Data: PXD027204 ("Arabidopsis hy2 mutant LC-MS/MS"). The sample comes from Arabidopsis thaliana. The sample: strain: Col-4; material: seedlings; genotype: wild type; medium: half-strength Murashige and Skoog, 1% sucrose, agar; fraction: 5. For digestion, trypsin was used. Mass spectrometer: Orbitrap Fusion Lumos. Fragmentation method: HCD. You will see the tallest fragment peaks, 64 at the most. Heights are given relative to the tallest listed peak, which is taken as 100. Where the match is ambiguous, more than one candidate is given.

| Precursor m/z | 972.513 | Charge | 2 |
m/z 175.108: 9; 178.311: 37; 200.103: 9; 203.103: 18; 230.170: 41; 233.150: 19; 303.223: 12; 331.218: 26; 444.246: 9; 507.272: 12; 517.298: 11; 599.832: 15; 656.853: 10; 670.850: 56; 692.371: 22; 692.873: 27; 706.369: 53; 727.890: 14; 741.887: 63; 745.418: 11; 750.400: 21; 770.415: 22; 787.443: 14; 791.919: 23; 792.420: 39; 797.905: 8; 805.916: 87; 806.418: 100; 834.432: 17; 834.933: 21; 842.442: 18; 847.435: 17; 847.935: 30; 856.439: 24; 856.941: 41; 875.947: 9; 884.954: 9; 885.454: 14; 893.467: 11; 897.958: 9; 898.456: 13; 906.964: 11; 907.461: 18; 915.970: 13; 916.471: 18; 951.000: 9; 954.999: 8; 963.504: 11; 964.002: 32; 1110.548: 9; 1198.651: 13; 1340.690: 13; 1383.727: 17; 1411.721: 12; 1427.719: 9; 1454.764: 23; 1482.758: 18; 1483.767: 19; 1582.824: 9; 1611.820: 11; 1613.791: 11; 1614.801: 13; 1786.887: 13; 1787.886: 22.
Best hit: (tmt)-TWGGRPENVNAAQTTL (99%)
Calculated monoisotopic mass: 1943.0064 Da | Cleavages seen: 9 of 15 | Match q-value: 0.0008 | Observed mass: 1943.011 Da
Interpreted peaks:
int TT-CO	175.108
int AQ	200.103
int TT	203.103
whole tag	230.170
y2+	233.150
a1+	303.223
b1+	331.218
y4-H2O+	444.246
b2+	517.298
b10++	670.850
b11++	706.369
b12++	741.887
b5-NH3+	770.415
b5+	787.443
b13++	805.916
b13++ iso1	806.418
b14-H2O++	847.435
b14-NH3++	847.935
b14++	856.439
b14++ iso1	856.941
b15-H2O++	897.958
b15-NH3++	898.456
b15++	906.964
b15++ iso1	907.461
precursor-H2O++	963.504
precursor-NH3++	964.002
b8-NH3+	1110.548
b10+	1340.690
a11+	1383.727
b11+	1411.721
y14+	1427.719
a12+	1454.764
b12+	1482.758
b12+ iso1	1483.767
y15+	1613.791
y15+ iso1	1614.801